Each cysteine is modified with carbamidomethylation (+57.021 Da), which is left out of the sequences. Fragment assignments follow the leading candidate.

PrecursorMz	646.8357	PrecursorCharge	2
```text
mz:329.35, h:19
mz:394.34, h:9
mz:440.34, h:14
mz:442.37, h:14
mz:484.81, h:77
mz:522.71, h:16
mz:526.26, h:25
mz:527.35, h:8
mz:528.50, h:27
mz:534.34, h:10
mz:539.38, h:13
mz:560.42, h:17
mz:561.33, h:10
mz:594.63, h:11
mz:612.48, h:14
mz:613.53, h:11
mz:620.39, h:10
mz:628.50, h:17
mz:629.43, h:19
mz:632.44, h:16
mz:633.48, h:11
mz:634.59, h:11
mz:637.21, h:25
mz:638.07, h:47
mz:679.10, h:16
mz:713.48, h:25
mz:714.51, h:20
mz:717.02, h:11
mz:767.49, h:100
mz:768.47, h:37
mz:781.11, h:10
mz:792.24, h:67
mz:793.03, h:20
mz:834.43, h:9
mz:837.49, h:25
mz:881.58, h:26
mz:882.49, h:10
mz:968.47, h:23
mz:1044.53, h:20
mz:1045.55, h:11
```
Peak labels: y3 at 329.35 | y4 at 442.37 | b4 at 526.26 | b4 isotope at 527.35 | p-18(2+) at 638.07 | y7 at 767.49 | y7 isotope at 768.47 | b7-17 at 834.43 | y8 at 881.58 | y8 isotope at 882.49 | y9 at 1044.53 | y9 isotope at 1045.55
Call: FTYNPEVIGPR
ID confidence: almost certain
Formula: C60H89N15O17; Calculated mass: 1291.6561 Da; Error: +0.6 ppm; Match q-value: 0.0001; Observed mass: 1291.657 Da

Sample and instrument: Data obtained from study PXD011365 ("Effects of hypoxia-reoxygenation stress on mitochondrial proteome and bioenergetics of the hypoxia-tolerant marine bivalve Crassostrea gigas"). Species of origin: Magallana gigas. The sample: material: gill mitochondria; extract: phosphoprotein-enriched mitochondrial proteins. Digestion protease: trypsin. Expect fragment mass errors of up to 0.5 m/z.